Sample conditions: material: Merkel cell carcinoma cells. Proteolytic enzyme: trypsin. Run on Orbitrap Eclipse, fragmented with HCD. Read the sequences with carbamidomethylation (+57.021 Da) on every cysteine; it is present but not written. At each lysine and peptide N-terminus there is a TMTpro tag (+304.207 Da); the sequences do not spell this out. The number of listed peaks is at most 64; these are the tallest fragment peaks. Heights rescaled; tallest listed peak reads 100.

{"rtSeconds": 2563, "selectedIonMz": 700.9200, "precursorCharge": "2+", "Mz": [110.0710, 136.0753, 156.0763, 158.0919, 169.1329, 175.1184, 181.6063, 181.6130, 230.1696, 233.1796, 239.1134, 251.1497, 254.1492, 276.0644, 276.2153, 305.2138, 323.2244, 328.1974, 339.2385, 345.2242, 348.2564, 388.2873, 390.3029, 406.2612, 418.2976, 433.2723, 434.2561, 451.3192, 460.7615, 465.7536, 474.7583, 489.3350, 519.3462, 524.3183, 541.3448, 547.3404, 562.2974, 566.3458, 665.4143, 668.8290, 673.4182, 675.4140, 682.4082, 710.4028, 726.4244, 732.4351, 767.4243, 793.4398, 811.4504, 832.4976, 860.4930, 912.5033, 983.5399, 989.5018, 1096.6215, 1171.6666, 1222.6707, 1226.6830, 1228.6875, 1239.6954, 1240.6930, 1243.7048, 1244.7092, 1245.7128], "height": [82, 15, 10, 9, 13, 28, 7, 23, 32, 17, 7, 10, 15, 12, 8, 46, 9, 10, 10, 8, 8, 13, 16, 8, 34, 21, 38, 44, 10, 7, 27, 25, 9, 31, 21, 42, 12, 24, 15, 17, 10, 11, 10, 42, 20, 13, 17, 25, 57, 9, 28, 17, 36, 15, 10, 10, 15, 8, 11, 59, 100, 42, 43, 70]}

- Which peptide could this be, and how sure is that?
  LAWGQPVGLR
Est. probability: 99%

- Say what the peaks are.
  y1: 175.1184
y3: 345.2242
y5: 541.3448
y7: 726.4244
y8: 912.5033
y9: 983.5399
b1: 418.2976
b2: 489.3350
b3: 675.4140
b4: 732.4351
b5: 860.4930
y1-NH3: 158.0919
y3-NH3: 328.1974
y5-NH3: 524.3183
a1: 390.3029
a5: 832.4976
int PVG: 254.1492
tag ion: 305.2138

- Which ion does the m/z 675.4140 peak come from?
  The peak at m/z 675.4140 is assigned to b3, which represents the first 3 residues (LAW), charge 1+.

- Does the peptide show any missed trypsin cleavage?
  No missed cleavages.

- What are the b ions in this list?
  b1, b2, b3, b4 and b5.

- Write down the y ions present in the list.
  y1, y3, y5, y7, y8 and y9.